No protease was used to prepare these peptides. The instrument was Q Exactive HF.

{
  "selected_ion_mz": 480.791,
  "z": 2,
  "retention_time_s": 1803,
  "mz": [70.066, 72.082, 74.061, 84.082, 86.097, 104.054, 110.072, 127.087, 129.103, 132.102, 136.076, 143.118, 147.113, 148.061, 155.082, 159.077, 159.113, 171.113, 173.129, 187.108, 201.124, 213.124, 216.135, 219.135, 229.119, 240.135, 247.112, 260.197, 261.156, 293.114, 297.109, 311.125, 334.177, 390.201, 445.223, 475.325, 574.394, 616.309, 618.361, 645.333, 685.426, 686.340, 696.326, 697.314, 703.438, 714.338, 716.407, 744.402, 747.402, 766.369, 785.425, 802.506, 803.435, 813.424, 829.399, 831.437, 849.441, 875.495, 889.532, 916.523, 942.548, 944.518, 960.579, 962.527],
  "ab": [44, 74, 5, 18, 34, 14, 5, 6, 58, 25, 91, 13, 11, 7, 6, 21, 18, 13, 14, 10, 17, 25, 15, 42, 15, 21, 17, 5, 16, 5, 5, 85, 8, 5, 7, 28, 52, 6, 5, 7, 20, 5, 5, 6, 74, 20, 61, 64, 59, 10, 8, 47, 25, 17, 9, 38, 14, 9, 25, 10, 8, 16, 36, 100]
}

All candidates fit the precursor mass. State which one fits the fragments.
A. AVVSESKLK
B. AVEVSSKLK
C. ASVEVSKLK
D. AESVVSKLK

Choice C, ASVEVSKLK. b and y ions with a match: 5 for A, 5 for B, 8 for C and 5 for D.

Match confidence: 99%
Peak assignments: y1 = 147.113 | y2 = 260.197 | y4 = 475.325 | y5 = 574.394 | y6 = 703.438 | y7 = 802.506 | y8 = 889.532 | b2 = 159.077 | y1-H2O = 129.103 | y6-H2O = 685.426 | b3-H2O = 240.135 | parent = 960.579 | immonium V = 72.082 | immonium K-NH3 = 84.082 | immonium L/I = 86.097